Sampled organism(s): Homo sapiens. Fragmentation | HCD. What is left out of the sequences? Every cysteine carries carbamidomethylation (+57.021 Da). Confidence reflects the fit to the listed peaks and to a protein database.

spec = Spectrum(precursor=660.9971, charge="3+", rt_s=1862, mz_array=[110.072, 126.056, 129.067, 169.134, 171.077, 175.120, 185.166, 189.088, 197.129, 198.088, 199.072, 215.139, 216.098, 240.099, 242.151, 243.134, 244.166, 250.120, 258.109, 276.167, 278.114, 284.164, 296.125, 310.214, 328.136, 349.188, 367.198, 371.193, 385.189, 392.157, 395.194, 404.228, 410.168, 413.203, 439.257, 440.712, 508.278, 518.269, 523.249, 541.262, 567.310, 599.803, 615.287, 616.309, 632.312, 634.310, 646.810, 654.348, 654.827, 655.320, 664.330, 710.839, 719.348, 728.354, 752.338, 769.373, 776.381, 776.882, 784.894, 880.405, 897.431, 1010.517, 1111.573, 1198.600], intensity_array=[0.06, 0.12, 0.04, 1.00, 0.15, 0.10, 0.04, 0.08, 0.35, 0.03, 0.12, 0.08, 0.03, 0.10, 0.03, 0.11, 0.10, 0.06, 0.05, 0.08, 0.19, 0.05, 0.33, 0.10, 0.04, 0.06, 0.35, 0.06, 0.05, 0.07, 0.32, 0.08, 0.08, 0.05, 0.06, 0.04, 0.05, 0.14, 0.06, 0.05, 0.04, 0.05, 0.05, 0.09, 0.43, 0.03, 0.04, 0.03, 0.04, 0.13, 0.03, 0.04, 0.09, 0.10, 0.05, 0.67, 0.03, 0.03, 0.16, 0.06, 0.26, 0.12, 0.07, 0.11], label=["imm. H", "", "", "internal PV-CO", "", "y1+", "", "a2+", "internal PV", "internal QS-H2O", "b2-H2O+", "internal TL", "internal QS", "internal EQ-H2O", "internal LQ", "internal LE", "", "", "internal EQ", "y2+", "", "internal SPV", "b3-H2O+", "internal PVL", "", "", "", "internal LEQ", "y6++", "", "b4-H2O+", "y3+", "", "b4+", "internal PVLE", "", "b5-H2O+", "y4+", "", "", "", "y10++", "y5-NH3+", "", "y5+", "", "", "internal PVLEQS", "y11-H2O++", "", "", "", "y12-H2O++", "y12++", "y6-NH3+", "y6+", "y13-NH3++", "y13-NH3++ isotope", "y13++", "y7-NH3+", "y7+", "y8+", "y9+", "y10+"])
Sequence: Q(deam)SPVLEQSTLQHNNQTR [highly likely]; or QSPVLEQSTLQHNNQTR via the M+1 peak [less likely]
Deamidation and a 13C precursor both add about 1 Da.
Chemical formula: C81H133N27O31; Precursor mass error: +1.7 ppm; Explained intensity: 76%; Bonds covered: 12 of 16; Protein: DNA-(apurinic or apyrimidinic site) endonuclease 2 (APEX2, Q9UBZ4); Taxon: Homo sapiens; Observed mass: 1979.969 Da